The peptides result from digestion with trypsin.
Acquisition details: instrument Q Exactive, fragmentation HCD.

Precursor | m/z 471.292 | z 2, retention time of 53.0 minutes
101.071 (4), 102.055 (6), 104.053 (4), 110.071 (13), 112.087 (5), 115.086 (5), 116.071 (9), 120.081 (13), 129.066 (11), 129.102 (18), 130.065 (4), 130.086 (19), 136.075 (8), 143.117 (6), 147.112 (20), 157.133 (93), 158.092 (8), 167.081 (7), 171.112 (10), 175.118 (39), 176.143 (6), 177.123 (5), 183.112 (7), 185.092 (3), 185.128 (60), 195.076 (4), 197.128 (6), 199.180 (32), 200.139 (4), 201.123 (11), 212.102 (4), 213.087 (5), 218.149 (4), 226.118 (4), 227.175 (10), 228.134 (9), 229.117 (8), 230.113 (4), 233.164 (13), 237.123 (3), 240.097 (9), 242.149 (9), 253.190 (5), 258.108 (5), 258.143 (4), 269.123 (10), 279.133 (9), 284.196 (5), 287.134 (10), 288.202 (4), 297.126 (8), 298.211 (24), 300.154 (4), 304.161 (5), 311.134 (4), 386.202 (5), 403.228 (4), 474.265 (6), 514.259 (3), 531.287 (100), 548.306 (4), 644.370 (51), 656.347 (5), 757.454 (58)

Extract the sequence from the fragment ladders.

The precursor's neutral mass is 940.569 Da, given m/z 471.292 and charge 2+.

Reading the y ions from the C-terminus, with water plus a proton (19.018) as the start:
y1 175.118: +156.100 = R
y2 304.161: +129.043 = E
y3 403.228: +99.067 = V
y4 474.265: +71.037 = A
y5 531.287: +57.022 = G
y6 644.370: +113.083 = L/I
y7 757.454: +113.084 = L/I
Subtract the last y ion from the whole peptide (MH+): 184.12 = possibly A + L/I

The b-ion series, read from the N-terminus, with a start of 1.007 (one proton):
b2 185.128: +184.121 = possibly A + L/I
b3 298.211: +113.083 = L/I

Putting the steps together: {184.121}LLGAVER. This is not a full sequence. Each L may be isoleucine.

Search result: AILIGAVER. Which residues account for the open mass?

The gap of 184.121 is AI, calculated 184.121.
Whole peptide: calculated 940.571 Da, measured 940.569.

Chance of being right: 99%
Peak labels: 101.071 int GA-28; 102.055 Imm-E; 112.087 Imm-R-17; 129.066 int GA; 143.117 int IG-28; 157.133 a(2); 158.092 y(1)-17; 171.112 int IG; 175.118 y(1); 185.128 b(2); 199.180 int IL-28; 201.123 int VE-28; 227.175 int IL; 228.134 int GAV; 229.117 int VE; 242.149 int IGA; 284.196 int LIG; 287.134 y(2)-17; 298.211 b(3); 300.154 int AVE; 304.161 y(2); 386.202 y(3)-17; 403.228 y(3); 474.265 y(4); 514.259 y(5)-17; 531.287 y(5); 644.370 y(6); 757.454 y(7)